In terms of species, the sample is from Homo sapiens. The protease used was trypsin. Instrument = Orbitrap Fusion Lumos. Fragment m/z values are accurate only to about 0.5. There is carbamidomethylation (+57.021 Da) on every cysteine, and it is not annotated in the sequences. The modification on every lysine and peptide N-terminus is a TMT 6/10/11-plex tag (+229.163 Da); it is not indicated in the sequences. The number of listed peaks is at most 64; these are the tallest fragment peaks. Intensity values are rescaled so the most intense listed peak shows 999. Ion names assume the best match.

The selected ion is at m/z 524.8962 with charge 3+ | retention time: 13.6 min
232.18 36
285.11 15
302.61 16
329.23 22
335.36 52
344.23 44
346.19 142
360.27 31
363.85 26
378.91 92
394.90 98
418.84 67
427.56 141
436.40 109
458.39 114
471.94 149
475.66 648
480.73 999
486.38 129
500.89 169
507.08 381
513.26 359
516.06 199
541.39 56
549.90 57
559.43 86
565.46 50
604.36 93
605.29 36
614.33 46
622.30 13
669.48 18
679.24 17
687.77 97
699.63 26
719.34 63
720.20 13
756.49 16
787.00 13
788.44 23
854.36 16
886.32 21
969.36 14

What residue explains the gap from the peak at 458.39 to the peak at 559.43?
With a residue mass of 101.05, threonine (T) matches the gap of 101.04.

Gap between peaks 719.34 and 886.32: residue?
The match is serine (S) with phosphorylation: gap 166.98, residue mass 167.00.

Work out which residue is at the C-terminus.
R (arginine).

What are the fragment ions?
232.18,y(2)
346.19,y(3)
604.36,y(5)
719.34,y(6)
360.27,y(6)^2
886.32,y(7)
458.39,b(2)
559.43,b(3)
427.56,b(5)^2
788.44,y(7)-H3PO4
394.90,y(7)-H3PO4^2
756.49,b(5)-H3PO4
378.91,b(5)-H3PO4^2
418.84,b(5)-H2O^2
436.40,b(6)-H3PO4^2
500.89,b(7)-H3PO4^2
565.46,b(8)-H3PO4^2
605.29,y(5) iso1
720.20,y(6) iso1

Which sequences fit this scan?
* VETQS[+79.9663]DEENGR (0.95)

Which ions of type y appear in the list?
y2, y3, y5, y6 and y7.

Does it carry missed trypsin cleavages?
Zero.